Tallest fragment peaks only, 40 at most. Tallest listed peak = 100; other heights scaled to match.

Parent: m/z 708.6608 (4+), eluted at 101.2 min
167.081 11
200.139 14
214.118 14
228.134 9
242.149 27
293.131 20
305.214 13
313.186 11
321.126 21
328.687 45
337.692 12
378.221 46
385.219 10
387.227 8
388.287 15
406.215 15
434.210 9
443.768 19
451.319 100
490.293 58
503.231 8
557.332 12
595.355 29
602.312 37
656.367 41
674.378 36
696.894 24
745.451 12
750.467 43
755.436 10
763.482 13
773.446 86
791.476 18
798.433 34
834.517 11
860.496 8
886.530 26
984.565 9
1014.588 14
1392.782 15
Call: (+304.21)-GQPSVLQVVNLPIVERPVC(+47.98)K(+304.21) [low]
Annotated peaks: 451.319: y1, 602.312: y2, 798.433: y4, 1392.782: y9, 696.894: y9++, 490.293: b2, 674.378: b4, 773.446: b5, 886.530: b6, 1014.588: b7, 656.367: b4-H2O, 755.436: b5-H2O, 745.451: a5, 200.139: int QV-CO, 214.118: int VN, 228.134: int QV, 242.149: int LQ, 313.186: int VVN, 385.219: int VER, 595.355: int PIVER, 305.214: intact tag

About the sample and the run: The origin of the sample is Homo sapiens. The protease here was trypsin. The peptide ions were fragmented by HCD; the mass spectrometer was Orbitrap Exploris 480.